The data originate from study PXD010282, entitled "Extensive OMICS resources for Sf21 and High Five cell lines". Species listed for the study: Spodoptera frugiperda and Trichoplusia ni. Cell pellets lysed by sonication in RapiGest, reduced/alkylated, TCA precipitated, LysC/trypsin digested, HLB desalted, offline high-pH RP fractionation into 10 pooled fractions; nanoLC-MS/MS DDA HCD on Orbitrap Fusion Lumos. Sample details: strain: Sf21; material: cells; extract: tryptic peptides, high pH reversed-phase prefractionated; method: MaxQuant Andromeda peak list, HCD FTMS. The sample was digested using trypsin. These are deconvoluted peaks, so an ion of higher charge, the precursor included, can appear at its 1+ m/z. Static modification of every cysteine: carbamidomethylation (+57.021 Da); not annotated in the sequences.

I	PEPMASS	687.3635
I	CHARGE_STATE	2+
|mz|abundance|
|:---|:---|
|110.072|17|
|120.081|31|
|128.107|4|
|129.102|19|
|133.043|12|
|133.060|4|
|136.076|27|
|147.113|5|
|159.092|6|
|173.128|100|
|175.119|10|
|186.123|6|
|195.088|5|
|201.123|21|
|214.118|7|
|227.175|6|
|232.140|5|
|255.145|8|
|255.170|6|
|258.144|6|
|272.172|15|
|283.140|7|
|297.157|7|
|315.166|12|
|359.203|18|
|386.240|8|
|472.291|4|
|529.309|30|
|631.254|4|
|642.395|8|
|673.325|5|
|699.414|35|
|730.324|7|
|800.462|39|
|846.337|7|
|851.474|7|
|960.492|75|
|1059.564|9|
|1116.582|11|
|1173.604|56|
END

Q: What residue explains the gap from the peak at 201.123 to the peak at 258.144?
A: The spacing of 57.021 matches glycine (G), whose residue mass is 57.021.

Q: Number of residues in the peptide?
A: Length: 14 residues.

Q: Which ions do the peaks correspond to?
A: immonium C(cam) at 133.043, a2 at 173.128, y1 at 175.119, b2 at 201.123, internal-GGV at 214.118, y2-NH3 at 255.145, b3 at 258.144, y2 at 272.172, b4-H2O at 297.157, b4 at 315.166, y3 at 359.203, y4 at 472.291, y5 at 529.309, y6 at 642.395, y7 at 699.414, y8 at 800.462, y9 at 960.492, y10 at 1059.564, y11 at 1116.582, y12 at 1173.604

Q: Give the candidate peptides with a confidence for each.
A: SIGGVCTGLGLSPR
Certainty: 99%

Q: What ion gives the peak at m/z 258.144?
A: m/z 258.144 is assigned as b3, that is, the first 3 residues (SIG), charge 1+.

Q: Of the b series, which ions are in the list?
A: b2, b3 and b4.

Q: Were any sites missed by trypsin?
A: No missed sites.